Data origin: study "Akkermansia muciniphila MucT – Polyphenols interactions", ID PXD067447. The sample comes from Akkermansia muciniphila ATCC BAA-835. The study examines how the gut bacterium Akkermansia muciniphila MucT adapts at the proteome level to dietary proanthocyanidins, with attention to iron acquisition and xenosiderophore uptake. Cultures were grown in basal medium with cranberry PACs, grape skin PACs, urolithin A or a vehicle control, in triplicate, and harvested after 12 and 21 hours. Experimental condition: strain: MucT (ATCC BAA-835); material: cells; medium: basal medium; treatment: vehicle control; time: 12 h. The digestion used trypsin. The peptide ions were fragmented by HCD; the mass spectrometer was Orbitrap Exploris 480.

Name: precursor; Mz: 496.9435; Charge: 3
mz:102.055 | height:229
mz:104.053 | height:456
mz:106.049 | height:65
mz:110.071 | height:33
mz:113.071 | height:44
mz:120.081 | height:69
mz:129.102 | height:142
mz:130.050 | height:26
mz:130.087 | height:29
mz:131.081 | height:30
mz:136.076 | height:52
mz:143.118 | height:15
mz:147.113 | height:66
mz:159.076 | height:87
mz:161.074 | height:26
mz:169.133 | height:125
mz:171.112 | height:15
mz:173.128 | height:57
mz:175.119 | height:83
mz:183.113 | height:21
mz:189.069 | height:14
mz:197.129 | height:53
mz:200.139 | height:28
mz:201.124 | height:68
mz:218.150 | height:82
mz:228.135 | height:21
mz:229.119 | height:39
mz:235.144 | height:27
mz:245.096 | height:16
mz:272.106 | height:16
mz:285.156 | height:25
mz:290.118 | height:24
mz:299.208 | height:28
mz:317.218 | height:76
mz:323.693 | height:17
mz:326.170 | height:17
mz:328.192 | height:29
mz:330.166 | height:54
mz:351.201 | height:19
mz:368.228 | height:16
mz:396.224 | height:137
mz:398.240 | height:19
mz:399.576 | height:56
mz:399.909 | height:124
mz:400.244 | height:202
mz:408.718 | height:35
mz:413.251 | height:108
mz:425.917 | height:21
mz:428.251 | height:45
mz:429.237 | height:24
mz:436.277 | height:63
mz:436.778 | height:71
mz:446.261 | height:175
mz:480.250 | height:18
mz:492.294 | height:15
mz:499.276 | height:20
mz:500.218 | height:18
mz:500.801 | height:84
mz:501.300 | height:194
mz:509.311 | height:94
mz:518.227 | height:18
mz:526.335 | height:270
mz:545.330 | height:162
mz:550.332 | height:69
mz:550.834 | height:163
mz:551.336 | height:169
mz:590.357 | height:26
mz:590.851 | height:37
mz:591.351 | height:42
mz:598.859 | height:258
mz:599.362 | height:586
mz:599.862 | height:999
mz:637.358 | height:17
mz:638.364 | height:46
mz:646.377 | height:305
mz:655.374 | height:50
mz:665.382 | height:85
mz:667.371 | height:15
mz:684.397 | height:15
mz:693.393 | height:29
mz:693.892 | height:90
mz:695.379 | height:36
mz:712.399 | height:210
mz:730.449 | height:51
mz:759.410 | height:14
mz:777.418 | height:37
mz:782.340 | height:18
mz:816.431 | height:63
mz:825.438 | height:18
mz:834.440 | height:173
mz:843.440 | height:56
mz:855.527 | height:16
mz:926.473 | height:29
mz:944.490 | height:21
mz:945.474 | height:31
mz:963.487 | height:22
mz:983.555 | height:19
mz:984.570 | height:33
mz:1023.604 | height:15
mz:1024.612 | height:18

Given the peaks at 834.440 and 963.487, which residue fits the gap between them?
Spacing 129.047 -> glutamate (E), residue mass 129.043.

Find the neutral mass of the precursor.
1487.809 Da, calculated as (m/z − 1.00728) × 3.

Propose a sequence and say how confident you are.
KGINLEGMTVEVAK, very strong, 99%

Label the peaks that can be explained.
imm(E)	102.055
imm(M)	104.053
y1-H2O	129.102
y1-NH3	130.087
y1	147.113
y2-H2O	200.139
y2-NH3	201.124
y2	218.150
internal-GMT-H2O	272.106
internal-GIN	285.156
internal-GMT	290.118
b3	299.208
y3	317.218
y6++	323.693
b6++	328.192
internal-TVE	330.166
b4-NH3	396.224
internal-GINL	398.240
y8-H2O++	408.718
b4	413.251
y4-H2O	428.251
y4-NH3	429.237
y4	446.261
b5-NH3	509.311
b5	526.335
y5	545.330
y6	646.377
b6	655.374
b7-NH3	695.379
b7	712.399
y7-H2O	759.410
y7	777.418
y8-H2O	816.431
b8-H2O	825.438
y8	834.440
b8	843.440
b9-H2O	926.473
b9	944.490
y9-H2O	945.474
y9	963.487

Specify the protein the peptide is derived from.
OsmC family protein (Amuc_0342, B2UMX5), residues 65 to 78.